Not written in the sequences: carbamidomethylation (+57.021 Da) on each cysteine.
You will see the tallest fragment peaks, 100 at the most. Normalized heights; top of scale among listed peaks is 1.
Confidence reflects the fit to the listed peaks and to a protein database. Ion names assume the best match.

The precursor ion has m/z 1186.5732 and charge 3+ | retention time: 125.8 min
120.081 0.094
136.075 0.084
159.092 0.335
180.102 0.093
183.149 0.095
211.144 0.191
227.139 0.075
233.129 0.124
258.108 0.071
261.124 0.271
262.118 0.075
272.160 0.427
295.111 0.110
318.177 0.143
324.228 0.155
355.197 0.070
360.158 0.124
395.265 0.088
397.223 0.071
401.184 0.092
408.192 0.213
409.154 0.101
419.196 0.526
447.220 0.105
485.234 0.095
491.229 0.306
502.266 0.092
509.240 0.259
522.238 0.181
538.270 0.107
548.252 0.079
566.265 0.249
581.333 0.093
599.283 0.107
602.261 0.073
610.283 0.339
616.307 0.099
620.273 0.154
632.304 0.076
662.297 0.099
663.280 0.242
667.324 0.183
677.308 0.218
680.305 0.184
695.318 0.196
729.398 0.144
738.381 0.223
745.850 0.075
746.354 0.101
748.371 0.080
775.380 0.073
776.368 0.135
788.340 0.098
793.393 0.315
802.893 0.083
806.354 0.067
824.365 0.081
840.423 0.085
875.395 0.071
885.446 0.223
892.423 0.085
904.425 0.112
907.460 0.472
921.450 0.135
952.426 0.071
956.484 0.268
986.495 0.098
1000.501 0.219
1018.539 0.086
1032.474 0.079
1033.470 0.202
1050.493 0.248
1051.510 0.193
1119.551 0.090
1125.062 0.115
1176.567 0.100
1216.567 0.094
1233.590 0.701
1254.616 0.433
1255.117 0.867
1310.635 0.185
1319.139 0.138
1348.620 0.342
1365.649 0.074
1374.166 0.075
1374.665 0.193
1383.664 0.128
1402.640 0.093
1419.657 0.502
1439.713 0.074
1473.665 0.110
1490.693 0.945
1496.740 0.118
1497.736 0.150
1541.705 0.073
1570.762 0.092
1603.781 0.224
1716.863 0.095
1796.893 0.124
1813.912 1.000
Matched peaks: y3+ at 318.177, y4+ at 447.220, y5+ at 610.283, y6+ at 738.381, y7+ at 885.446, y8+ at 956.484, y9+ at 1119.551, y10+ at 1176.567, y11+ at 1233.590, y12+ at 1348.620, y13+ at 1419.657, y14+ at 1490.693, y14++ at 745.850, y15+ at 1603.781, y16+ at 1716.863, y17+ at 1813.912, y17++ at 907.460, y18++ at 1000.501, y22++ at 1254.616, y23++ at 1319.139, y25++ at 1439.713, y26++ at 1496.740, b3+ at 272.160, b4+ at 419.196, b5+ at 566.265, b6+ at 680.305, b7+ at 793.393, b8+ at 921.450, b9+ at 1050.493, y11-NH3+ at 1216.567, y13-NH3+ at 1402.640, y14-NH3+ at 1473.665, y17-NH3+ at 1796.893, y23-NH3++ at 1310.635, y24-H2O++ at 1374.166, y24-NH3++ at 1374.665, b4-CH4SO+ at 355.197, b4-H2O+ at 401.184, b5-CH4SO+ at 502.266, b5-H2O+ at 548.252, b6-CH4SO+ at 616.307, b6-H2O+ at 662.297, b6-NH3+ at 663.280, b7-CH4SO+ at 729.398, b7-H2O+ at 775.380, b7-NH3+ at 776.368, b8-NH3+ at 904.425, b9-CH4SO+ at 986.495, b9-H2O+ at 1032.474, b9-NH3+ at 1033.470, b13-NH3+ at 1541.705, a5+ at 538.270, int PL-CO at 183.149, int PL at 211.144, int QE at 258.108, int LM(+15.99) at 261.124, int FN at 262.118, int M(+15.99)F at 295.111, int PLI at 324.228, int PLIA at 395.265, int WPL at 397.223, int LM(+15.99)F at 408.192, int M(+15.99)FN at 409.154, int NLQE at 485.234, int PYFT at 509.240, int LM(+15.99)FN at 522.238, int PLIAAD at 581.333, int PYFTW at 695.318, imm. F at 120.081, imm. Y at 136.075, imm. W at 159.092, y14++ isotope at 746.354, y22++ isotope at 1255.117
Suggested sequence: SALM(+15.99)FNLQEPYFTWPLIAADGGYAFKYENGK
Confidence in the match: high, 99%
Chemical formula: C168H237N37O47S; Calculated mass: 3556.7013 Da; Mass error: -1.0 ppm; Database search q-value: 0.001; Measured neutral mass: 3556.698 Da; Residues whose order the peaks leave open: S1-L3, P10-T13, N29-K31

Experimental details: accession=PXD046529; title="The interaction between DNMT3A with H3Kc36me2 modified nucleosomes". Taxonomy: Homo sapiens. For digestion, trypsin was used. Spectra from Orbitrap Fusion Lumos.